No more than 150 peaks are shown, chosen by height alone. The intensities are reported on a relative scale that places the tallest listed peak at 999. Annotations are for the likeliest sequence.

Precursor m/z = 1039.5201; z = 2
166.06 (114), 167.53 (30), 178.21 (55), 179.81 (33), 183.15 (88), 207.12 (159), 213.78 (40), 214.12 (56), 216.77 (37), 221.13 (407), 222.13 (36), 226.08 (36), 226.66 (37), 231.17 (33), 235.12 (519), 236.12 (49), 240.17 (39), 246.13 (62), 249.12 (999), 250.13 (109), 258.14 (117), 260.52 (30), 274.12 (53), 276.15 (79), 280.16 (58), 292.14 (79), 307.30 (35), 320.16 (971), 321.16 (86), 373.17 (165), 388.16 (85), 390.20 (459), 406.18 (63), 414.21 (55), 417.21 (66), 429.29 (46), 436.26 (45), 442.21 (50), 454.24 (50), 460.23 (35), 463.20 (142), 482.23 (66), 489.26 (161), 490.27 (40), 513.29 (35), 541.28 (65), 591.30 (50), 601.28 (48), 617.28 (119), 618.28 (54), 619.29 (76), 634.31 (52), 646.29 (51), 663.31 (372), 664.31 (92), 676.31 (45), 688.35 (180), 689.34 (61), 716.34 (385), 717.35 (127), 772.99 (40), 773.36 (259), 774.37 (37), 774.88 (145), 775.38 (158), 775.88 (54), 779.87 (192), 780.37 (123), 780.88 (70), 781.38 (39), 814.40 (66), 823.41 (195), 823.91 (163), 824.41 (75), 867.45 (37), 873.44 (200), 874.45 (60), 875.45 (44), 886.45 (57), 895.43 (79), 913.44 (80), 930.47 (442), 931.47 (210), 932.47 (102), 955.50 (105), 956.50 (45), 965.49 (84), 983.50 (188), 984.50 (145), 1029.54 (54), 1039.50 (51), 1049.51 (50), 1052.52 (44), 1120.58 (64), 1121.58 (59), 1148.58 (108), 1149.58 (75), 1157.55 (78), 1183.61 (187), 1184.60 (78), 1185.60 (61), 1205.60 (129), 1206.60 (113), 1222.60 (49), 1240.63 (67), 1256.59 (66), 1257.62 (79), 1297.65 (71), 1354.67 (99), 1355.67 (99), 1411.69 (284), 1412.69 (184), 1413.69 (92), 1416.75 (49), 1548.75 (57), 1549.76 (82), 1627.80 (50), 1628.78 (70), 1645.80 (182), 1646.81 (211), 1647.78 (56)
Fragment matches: 207.12 [internal-PH-CO]; 214.12 [internal-VN]; 221.13 [a(2)]; 222.13 [a(2)+i]; 235.12 [internal-PH]; 236.12 [internal-PH+i]; 246.13 [internal-C(pam)V-CO]; 249.12 [b(2)]; 250.13 [b(2)+i]; 258.14 [y(2)-H2O]; 274.12 [internal-C(pam)V]; 276.15 [y(2)]; 292.14 [internal-PHG]; 320.16 [b(3)]; 321.16 [b(3)+i]; 373.17 [y(3)-NH3]; 388.16 [internal-C(pam)VN]; 390.20 [y(3)]; 406.18 [internal-PHGGG]; 442.21 [internal-GPIC(pam)]; 463.20 [internal-PHGGGG]; 489.26 [y(4)]; 490.27 [y(4)+i]; 646.29 [y(5)-NH3]; 663.31 [y(5)]; 664.31 [y(5)+i]; 774.88 [y(16)²⁺]; 775.38 [y(16)²⁺+i]; 775.88 [y(16)²⁺+2i]; 814.40 [y(17)-H2O²⁺]; 823.41 [y(17)²⁺]; 823.91 [y(17)²⁺+i]; 824.41 [y(17)²⁺+2i]; 873.44 [y(7)]; 874.45 [y(7)+i]; 875.45 [y(7)+2i]; 895.43 [b(10)]; 913.44 [y(8)-NH3]; 930.47 [y(8)]; 931.47 [y(8)+i]; 932.47 [y(8)+2i]; 1029.54 [y(9)]; 1049.51 [b(12)]; 1120.58 [a(13)]; 1121.58 [a(13)+i]; 1148.58 [b(13)]; 1149.58 [b(13)+i]; 1183.61 [y(11)]; 1184.60 [y(11)+i]; 1185.60 [y(11)+2i]; 1205.60 [b(14)]; 1206.60 [b(14)+i]; 1240.63 [y(12)]; 1297.65 [y(13)]; 1354.67 [y(14)]; 1355.67 [y(14)+i]; 1411.69 [y(15)]; 1412.69 [y(15)+i]; 1413.69 [y(15)+2i]; 1548.75 [y(16)]; 1549.76 [y(16)+i]; 1627.80 [y(17)-H2O]; 1628.78 [y(17)-NH3]; 1645.80 [y(17)]; 1646.81 [y(17)+i]
Candidate sequences:
- TFAIPHGGGGPGVGPIC(pam)VNEK (fairly high)
PTMs: propionamide on C17 | Elemental formula: C92H144N26O27S | Calculated monoisotopic mass: 2077.0415 Da | Precursor mass error: -7.6 ppm | Species: Flavobacterium johnsoniae | Order taken from the database: T1-F2, P11-G12, P15-I16, E20-K21

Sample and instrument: Sample origin: Flavobacterium johnsoniae UW101. The digestion used trypsin. Instrument = Orbitrap Fusion Lumos.